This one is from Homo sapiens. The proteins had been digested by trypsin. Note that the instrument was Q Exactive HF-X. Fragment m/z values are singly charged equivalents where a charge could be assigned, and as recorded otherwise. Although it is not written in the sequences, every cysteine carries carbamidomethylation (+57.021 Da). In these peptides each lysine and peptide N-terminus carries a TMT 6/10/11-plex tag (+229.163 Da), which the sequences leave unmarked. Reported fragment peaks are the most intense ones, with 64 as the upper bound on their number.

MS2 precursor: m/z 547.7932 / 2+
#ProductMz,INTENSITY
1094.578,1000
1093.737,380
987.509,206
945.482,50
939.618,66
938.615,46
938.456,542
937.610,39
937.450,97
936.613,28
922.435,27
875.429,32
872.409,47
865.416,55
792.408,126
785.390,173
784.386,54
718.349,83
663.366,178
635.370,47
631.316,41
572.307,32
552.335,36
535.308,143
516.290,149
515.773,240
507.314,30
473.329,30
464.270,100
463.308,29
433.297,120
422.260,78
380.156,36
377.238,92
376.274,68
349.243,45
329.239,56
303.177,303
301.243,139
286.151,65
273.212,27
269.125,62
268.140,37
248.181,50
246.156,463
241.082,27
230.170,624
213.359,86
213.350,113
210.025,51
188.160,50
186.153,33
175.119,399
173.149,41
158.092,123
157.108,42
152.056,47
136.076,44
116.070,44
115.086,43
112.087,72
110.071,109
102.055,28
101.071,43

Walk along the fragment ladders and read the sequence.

The precursor sits at m/z 547.7932 with charge 2+, so the neutral mass is 1093.572 Da.

The y-ion series, read from the C-terminus, with a start of 19.018 (water plus a proton):
y1 175.119: +156.101 = R
y2 303.177: +128.058 = Q
y ion 631.316: +328.139 = a gap, not read here
y ion 718.349: +87.033 = S
MH+ exceeds the last y ion by 376.23, corresponding to F with the terminal +229.16

b series, read from the N-terminus, beginning at a proton (1.007):
b1 377.238: +376.231 = F with the terminal +229.16
b2 464.270: +87.032 = S
b3 535.308: +71.038 = A
b4 663.366: +128.058 = Q
b5 792.408: +129.042 = E
The whole peptide (MH+ - H2O) lies 284.16 above the last b ion, matching possibly Q + R

Result: FSAQEQR, 1093.572 Da (calculated).

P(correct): 0.98
Fragment ions: 101.071 is Imm-Q | 102.055 is Imm-E | 112.087 is Imm-R-NH3 | 157.108 is y1-H2O | 158.092 is y1-NH3 | 175.119 is y1 | 230.170 is tag ion | 286.151 is y2-NH3 | 303.177 is y2 | 349.243 is a1 | 377.238 is b1 | 464.270 is b2 | 507.314 is a3 | 535.308 is b3 | 631.316 is y5 | 635.370 is a4 | 663.366 is b4 | 718.349 is y6 | 792.408 is b5 | 1094.578 is prec